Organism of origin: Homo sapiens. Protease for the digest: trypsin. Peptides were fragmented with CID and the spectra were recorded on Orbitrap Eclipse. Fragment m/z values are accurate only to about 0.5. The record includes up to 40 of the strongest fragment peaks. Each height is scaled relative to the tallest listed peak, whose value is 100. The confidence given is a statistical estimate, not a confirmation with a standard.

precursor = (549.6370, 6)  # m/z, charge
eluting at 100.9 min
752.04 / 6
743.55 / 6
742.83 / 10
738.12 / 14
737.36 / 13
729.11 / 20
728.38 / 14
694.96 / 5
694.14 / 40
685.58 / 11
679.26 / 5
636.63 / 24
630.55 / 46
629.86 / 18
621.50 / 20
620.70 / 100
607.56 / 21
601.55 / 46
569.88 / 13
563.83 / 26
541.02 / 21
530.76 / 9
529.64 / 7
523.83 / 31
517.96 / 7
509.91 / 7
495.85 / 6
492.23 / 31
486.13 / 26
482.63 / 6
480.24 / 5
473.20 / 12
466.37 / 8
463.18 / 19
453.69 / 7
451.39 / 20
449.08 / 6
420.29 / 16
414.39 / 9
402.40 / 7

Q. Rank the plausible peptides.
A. (+304.21)-VLRPPGGGSNFSLGFDEPTEQPVRK(+304.21) (0.99)

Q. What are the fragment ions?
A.
mz,ion
620.70,b10++
694.14,b11++
636.63,y14+++
607.56,y2+ or y13+++
451.39,y1+
737.36,b12++
569.88,y12+++
466.37,y5++
402.40,y4++

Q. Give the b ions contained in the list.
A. b10, b11 and b12.

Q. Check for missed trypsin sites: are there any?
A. 1 altogether: after R24.

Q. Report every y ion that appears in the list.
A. y1, y4, y5, y12 and y14.

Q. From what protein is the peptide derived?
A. Jupiter microtubule associated homolog 1 (JPT1, Q9UK76), residues 20 to 44.